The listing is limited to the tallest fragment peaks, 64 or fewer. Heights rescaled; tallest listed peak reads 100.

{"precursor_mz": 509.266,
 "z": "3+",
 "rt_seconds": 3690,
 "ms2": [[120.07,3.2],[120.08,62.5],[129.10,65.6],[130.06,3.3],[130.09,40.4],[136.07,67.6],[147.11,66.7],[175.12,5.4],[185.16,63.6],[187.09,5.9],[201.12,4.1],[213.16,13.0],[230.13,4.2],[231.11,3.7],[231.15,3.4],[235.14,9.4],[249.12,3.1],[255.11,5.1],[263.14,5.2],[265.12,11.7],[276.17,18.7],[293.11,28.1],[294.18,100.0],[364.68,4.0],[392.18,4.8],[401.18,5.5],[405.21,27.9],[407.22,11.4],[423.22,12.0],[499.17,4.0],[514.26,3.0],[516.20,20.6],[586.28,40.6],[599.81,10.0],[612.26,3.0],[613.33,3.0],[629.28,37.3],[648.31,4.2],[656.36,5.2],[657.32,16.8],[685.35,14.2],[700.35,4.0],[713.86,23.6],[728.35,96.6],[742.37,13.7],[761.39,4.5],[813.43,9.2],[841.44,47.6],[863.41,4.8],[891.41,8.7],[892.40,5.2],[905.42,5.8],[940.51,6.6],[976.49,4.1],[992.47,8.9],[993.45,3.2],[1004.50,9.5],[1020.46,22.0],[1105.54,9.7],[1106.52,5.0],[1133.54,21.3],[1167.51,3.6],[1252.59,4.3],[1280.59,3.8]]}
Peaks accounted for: {"imm(F)": 120.08, "y1-H2O+": 129.10, "y1-NH3+": 130.09, "imm(Y)": 136.07, "y1+": 147.11, "a2+": 185.16, "b2+": 213.16, "internal VY-CO": 235.14, "internal VY": 263.14, "internal YE-CO": 265.12, "y2-H2O+": 276.17, "internal YE": 293.11, "y2+": 294.18, "b6++": 364.68, "internal VYE": 392.18, "internal DRE": 401.18, "y3-H2O+": 405.21, "y3+": 423.22, "internal LDRE": 514.26, "internal DRED": 516.20, "y4+": 586.28, "y9++": 599.81, "b5+": 613.33, "y10-H2O++": 648.31, "y10++": 657.32, "y5+": 685.35, "y11++": 713.86, "b6+": 728.35, "b7+": 841.44, "b8+": 940.51}
Leading candidate: VLDREDLVYEFK (high, 99%)
Mods: none
Calculated monoisotopic mass: 1524.7824 Da
Intensity explained: 78%
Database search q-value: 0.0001
Protein: Sulfopyruvate decarboxylase, beta subunit (comE, A0A0K2G7V5)
Protein positions: 140-151
Stretches of unproven order: R4-E5

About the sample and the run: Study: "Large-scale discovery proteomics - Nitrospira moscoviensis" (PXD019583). Taxon: Nitrospira moscoviensis. The proteins underwent trypsin digestion. Instrument: Q Exactive.